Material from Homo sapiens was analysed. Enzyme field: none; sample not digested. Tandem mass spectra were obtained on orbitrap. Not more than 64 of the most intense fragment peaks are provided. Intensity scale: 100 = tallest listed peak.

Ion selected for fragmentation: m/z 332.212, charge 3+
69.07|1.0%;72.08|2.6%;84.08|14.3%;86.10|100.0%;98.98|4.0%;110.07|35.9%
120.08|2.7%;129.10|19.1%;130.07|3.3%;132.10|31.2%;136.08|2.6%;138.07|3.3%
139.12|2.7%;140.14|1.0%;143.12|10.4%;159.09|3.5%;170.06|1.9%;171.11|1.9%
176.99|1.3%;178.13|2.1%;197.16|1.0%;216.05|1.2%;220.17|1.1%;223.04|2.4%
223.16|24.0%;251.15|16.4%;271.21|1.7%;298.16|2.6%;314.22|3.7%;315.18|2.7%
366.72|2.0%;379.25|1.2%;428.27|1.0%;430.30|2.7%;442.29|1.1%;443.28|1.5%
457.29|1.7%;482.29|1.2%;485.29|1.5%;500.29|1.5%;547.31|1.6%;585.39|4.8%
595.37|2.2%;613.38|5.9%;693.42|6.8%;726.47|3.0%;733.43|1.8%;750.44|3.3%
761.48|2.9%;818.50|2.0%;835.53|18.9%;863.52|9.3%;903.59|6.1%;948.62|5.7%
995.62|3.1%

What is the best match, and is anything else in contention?
HIKWKGLL
Probability correct: 0.99

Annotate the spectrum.
84.08  K-NH3 immonium
86.10  L/I immonium
110.07  H immonium
132.10  y1
143.12  int(GL-CO)
159.09  W immonium
171.11  int(GL)
223.16  a2
251.15  b2
315.18  int(KW)
366.72  b6-H2O++
379.25  b3
430.30  y4
443.28  int(KWK)
485.29  int(WKGL)
500.29  int(KWKG)
547.31  b4-H2O
693.42  b5
750.44  b6
835.53  a7
863.52  b7

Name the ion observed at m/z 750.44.
Ion: b6. m/z: 750.44. Corresponds to the first 6 residues (HIKWKG), charge 1+.

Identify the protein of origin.
Pregnancy-specific beta-1-glycoprotein 11 (PSG11, Q9UQ72), residues 12 to 19; it is shared, with other genes numbering 1.

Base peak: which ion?
The peak at m/z 86.10 is the ion L/I immonium, which here means the immonium ion of leucine or isoleucine.